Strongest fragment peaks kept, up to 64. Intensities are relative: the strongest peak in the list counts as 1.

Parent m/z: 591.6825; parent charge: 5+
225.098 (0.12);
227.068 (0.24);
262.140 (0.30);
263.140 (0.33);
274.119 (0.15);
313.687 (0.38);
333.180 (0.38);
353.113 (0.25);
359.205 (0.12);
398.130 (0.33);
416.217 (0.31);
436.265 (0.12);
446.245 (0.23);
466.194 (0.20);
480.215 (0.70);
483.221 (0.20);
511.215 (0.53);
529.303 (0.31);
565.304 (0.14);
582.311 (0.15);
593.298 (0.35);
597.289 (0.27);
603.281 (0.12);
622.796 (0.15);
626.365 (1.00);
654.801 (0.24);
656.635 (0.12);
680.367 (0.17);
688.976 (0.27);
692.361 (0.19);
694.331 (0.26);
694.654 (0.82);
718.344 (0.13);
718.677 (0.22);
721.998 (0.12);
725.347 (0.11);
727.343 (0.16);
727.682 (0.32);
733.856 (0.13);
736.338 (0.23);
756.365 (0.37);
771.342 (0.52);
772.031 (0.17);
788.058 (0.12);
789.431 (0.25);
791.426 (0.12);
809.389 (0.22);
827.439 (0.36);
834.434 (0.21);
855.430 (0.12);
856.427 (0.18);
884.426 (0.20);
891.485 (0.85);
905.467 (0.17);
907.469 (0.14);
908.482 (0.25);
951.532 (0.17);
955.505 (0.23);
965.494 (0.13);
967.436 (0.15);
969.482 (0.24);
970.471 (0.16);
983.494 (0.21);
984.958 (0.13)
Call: EDGNILGHKLEYNYN[Deamidated]SHNVYIM[Oxidation]ADK
Certainty: 80%
Also possible: EDGNILGHKLEYNYNSHN[Deamidated]VYIM[Oxidation]ADK [5%]
Localization is not certain.
Protein match: Green fluorescent protein (GFP, P42212); Protein's organism: Aequorea victoria; Measured neutral mass: 2953.376 Da
Peaks accounted for under the best match: y2 +DK 262.140, y3 +A 333.180, y4 +M[Oxidation] 480.215, y5 +I 593.298, y6 +Y 756.365, y7 +V 855.430, y8 +N 969.482, y10^2+ +SH 597.289, y11^2+ +N[Deamidated] 654.801, y12^2+ +Y 736.338, y20^3+ 809.389, y4-64 416.217, y5-64 529.303, y6-64 692.361, y12-18^2+ 727.343, b2-18 227.068, b4-18 398.130, b5-18 511.215, b13-17^2+ 733.856, b17-17^2+ 984.958

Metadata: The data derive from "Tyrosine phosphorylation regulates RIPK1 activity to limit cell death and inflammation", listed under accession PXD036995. The biological source of the sample is Homo sapiens. The study asks how tyrosine phosphorylation of RIPK1 regulates TNF-induced cell death and inflammation. For the proteomics part, Flag-tagged human RIPK1 was overexpressed in HEK293T cells and immunoprecipitated to identify associated proteins, including candidate kinases, by LC-MS/MS of excised gel bands. The proteins were cleaved with trypsin. The instrument in this experiment was Orbitrap Fusion; ions were fragmented by HCD.